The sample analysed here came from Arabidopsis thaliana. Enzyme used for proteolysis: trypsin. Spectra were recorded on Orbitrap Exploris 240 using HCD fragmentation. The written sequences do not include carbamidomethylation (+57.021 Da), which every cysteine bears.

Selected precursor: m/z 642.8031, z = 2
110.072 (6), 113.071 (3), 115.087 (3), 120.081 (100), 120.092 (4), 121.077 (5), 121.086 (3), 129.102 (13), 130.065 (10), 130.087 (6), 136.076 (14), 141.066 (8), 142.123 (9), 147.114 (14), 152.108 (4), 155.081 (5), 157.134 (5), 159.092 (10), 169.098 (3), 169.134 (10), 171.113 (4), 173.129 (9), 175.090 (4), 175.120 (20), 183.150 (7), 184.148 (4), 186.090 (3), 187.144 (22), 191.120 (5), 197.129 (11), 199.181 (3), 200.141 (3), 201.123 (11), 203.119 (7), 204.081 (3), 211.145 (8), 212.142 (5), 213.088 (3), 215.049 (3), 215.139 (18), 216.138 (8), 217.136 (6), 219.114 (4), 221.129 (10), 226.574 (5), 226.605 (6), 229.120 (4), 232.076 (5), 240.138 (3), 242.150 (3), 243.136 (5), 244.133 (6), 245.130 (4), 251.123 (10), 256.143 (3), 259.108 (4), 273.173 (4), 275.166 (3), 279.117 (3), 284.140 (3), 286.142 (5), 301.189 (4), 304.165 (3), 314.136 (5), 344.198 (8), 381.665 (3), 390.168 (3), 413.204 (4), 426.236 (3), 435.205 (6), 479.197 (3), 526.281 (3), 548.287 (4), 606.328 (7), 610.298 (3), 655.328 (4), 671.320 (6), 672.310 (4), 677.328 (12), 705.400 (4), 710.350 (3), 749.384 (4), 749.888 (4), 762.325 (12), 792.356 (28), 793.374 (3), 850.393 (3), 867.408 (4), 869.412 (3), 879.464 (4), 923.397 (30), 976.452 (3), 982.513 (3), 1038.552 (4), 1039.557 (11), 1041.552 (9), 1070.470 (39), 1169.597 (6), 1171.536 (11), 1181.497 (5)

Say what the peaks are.
175.120 y1, 304.165 y2, 435.205 y3, 548.287 y4, 677.328 y5, 792.356 y6, 923.397 y7, 1070.470 y8, 215.139 b2, 850.393 b7, 197.129 b2-H2O, 344.198 b3-H2O, 187.144 a2, 120.081 immonium F, 121.086 immonium F 13C

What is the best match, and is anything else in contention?
LTFMDELMER
Estimated confidence: 99%

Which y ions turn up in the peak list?
y1, y2, y3, y4, y5, y6, y7 and y8.

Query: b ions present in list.
b2 and b7.

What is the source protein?
T6K12.12 protein (T6K12.12, Q9M8Y2), residues 74 to 83 (other genes whose proteins hold it: 3).

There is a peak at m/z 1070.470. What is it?
What appears at m/z 1070.470 is y8, namely the last 8 residues (FMDELMER), charge 1+.